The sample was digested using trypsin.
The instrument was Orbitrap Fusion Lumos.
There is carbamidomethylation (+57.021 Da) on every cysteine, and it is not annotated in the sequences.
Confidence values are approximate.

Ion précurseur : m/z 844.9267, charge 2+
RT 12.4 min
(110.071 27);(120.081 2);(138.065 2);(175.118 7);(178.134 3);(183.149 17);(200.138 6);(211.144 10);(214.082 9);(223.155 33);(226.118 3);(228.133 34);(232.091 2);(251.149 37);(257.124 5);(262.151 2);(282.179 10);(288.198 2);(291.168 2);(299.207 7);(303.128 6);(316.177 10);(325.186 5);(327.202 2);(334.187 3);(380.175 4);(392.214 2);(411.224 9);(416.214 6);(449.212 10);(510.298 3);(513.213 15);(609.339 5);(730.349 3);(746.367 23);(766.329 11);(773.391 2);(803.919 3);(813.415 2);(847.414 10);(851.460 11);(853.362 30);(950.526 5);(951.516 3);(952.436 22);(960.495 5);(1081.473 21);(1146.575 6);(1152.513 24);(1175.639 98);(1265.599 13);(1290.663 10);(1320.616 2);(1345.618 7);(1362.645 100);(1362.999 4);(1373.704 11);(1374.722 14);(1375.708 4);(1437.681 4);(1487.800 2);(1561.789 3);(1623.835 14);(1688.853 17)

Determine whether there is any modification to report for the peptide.
No, there is none to report.

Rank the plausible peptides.
* GGLVPLAEVSGCCTLR (0.99)

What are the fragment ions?
175.118: y(1)
288.198: y(2)
766.329: y(6)
853.362: y(7)
952.436: y(8)
1081.473: y(9)
1152.513: y(10)
1265.599: y(11)
1362.645: y(12)
228.133: b(3)
327.202: b(4)
1345.618: y(12)-NH3
200.138: a(3)
299.207: a(4)
282.179: internal-PLA
411.224: internal-PLAE

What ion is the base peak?
At m/z 1362.645 the ion is y(12), which denotes the last 12 residues (PLAEVSGCCTLR), charge 1+.

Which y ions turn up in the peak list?
y1, y2, y6, y7, y8, y9, y10, y11 and y12.

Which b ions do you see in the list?
b3 and b4.